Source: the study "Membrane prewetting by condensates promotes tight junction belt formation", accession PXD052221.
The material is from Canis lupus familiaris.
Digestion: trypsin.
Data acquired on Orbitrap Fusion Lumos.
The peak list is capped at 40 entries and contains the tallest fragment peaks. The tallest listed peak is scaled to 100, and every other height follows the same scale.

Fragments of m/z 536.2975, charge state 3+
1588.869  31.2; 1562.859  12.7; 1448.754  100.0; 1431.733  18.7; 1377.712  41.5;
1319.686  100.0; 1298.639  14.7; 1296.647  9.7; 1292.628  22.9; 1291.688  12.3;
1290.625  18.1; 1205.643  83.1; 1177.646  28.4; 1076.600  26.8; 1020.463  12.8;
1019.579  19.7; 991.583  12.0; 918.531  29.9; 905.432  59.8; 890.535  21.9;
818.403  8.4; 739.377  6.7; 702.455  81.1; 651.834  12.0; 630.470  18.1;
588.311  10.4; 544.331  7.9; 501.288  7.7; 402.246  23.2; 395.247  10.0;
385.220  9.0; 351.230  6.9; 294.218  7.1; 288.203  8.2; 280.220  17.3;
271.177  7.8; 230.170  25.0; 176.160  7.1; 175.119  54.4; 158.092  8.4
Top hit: (tmt)-K(tmt)DSETGENIR
Estimated confidence: 0.99
Modified residues: a TMT 6/10/11-plex tag on the N-terminus and a TMT 6/10/11-plex tag on K1 | Elemental formula: C61[13C]8H117N17[15N]2O24 | Calculated monoisotopic mass: 1605.8728 Da | Mass error: -1.3 ppm | Share of listed intensity explained: 67%
Fragment matches: b8 = 1319.69 | b7 = 1205.64 | b2 = 702.46 | y8 = 905.43 | y1 = 175.12 | b4 = 918.53 | a7 = 1177.65 | b6 = 1076.60 | cleaved tag = 230.17 | y3 = 402.25 | a4 = 890.54 | b5 = 1019.58 | y9 = 1020.46 | a8 = 1291.69 | a5 = 991.58 | b8-NH3++ = 651.83 | y5 = 588.31 | b3++ = 395.25 | y3-NH3 = 385.22 | y1-NH3 = 158.09 | y7 = 818.40 | y2 = 288.20 | y2-NH3 = 271.18 | b5-H2O++ = 501.29 | b1++ = 294.22